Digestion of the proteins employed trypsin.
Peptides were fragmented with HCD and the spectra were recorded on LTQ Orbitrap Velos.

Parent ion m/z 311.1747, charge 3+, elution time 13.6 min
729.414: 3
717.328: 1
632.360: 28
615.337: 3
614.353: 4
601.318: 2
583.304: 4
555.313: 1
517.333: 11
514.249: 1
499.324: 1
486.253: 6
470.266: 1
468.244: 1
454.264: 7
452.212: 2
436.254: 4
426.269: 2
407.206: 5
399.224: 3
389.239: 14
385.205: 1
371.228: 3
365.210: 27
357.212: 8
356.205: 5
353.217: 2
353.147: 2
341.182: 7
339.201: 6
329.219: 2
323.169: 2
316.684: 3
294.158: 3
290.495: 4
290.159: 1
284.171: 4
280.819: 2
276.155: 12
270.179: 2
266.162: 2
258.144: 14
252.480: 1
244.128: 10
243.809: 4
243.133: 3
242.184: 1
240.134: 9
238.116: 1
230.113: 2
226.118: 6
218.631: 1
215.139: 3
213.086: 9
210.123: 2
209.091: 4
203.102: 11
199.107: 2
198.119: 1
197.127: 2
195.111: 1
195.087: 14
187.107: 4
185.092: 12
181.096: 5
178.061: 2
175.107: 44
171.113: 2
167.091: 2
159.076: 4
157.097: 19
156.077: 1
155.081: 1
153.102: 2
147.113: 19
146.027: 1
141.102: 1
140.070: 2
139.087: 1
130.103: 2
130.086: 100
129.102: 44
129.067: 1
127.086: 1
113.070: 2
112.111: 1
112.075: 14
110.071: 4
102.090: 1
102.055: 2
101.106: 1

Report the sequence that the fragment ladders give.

For the precursor at m/z 311.1747 in charge state 3+, the neutral mass is 930.502 Da.

y series, reading in from the C-terminus, initial value water plus a proton (19.018):
y1 147.113: +128.095 = K
y2 276.155: +129.042 = E
y3 389.239: +113.084 = L/I
y4 517.333: +128.094 = K
y5 632.360: +115.027 = D
y6 729.414: +97.054 = P
Delta mass, final y ion to intact peptide (MH+): 202.10 = a gap that may be A + M, or T + T (this step gives no order)

From these steps alone: [202.10]PDKLEK. I and L are not distinguished.

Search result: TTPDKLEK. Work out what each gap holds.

TT weighs 202.095, for the gap of 202.10.
Its calculated mass is 930.502 Da, and the precursor gives 930.502.

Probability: 0.99
Peak annotations: 101.106 imm(K), 102.055 imm(E), 129.102 y1-H2O, 130.086 y1-NH3, 147.113 y1, 171.113 internal-TP-CO, 175.107 a2, 181.096 internal-TP-H2O, 185.092 b2-H2O, 199.107 internal-TP, 203.102 b2, 213.086 internal-PD, 215.139 internal-LE-CO, 242.184 internal-KL, 243.133 internal-LE, 243.809 y6+++, 244.128 internal-DK, 258.144 y2-H2O, 276.155 y2, 316.684 y5++, 341.182 internal-PDK, 356.205 y6-H2O++, 357.212 internal-DKL, 365.210 y6++, 371.228 y3-H2O, 389.239 y3, 454.264 internal-PDKL, 486.253 internal-DKLE, 499.324 y4-H2O, 517.333 y4, 583.304 internal-PDKLE, 614.353 y5-H2O, 615.337 y5-NH3, 632.360 y5, 729.414 y6